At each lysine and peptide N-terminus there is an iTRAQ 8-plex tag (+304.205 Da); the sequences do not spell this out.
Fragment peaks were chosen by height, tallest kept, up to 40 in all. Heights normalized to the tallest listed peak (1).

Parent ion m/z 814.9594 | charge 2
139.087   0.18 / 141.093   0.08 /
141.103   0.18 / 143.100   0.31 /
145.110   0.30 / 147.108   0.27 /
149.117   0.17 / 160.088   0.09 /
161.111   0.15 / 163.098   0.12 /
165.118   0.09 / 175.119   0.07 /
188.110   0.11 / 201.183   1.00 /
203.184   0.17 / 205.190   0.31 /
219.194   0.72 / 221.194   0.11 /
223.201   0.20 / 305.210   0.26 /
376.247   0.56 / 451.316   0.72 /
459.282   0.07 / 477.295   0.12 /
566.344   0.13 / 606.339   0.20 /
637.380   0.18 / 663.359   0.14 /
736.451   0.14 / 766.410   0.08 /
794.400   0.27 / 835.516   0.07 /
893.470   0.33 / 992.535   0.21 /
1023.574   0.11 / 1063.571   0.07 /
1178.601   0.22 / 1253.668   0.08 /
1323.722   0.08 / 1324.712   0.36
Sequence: ATEGMVVADK
P(correct): 99%
Precursor error: -1.4 ppm; Explained intensity: 43%; Cleavages seen: 9 of 9; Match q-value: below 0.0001; Order not fixed by the main ion series: none
Fragment annotation:
139.087   0.18 <?> / 141.093   0.08 <?> /
141.103   0.18 <?> / 143.100   0.31 <?> /
145.110   0.30 <?> / 147.108   0.27 <?> /
149.117   0.17 <?> / 160.088   0.09 <?> /
161.111   0.15 <?> / 163.098   0.12 <?> /
165.118   0.09 <?> / 175.119   0.07 <?> /
188.110   0.11 <?> / 201.183   1.00 <?> /
203.184   0.17 <?> / 205.190   0.31 <?> /
219.194   0.72 <?> / 221.194   0.11 <?> /
223.201   0.20 <?> / 305.210   0.26 <cleaved tag> /
376.247   0.56 <b1> / 451.316   0.72 <y1> /
459.282   0.07 <b2-H2O> / 477.295   0.12 <b2> /
566.344   0.13 <y2> / 606.339   0.20 <b3> /
637.380   0.18 <y3> / 663.359   0.14 <b4> /
736.451   0.14 <y4> / 766.410   0.08 <?> /
794.400   0.27 <b5> / 835.516   0.07 <y5> /
893.470   0.33 <b6> / 992.535   0.21 <b7> /
1023.574   0.11 <y7> / 1063.571   0.07 <b8> /
1178.601   0.22 <b9> / 1253.668   0.08 <y9> /
1323.722   0.08 <?> / 1324.712   0.36 <?>

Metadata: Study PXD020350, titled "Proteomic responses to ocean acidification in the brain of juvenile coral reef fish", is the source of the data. Sample from Acanthochromis polyacanthus. The sample: material: whole brain; time: juvenile, 5 weeks old; extract: protein, tryptic peptides, SCX fractionated; mixed channels: control and elevated CO2 (short-term, long-term, inter-generational) for sensitive and tolerant parental phenotypes. Protease: trypsin. Instrument of acquisition: Q Exactive HF.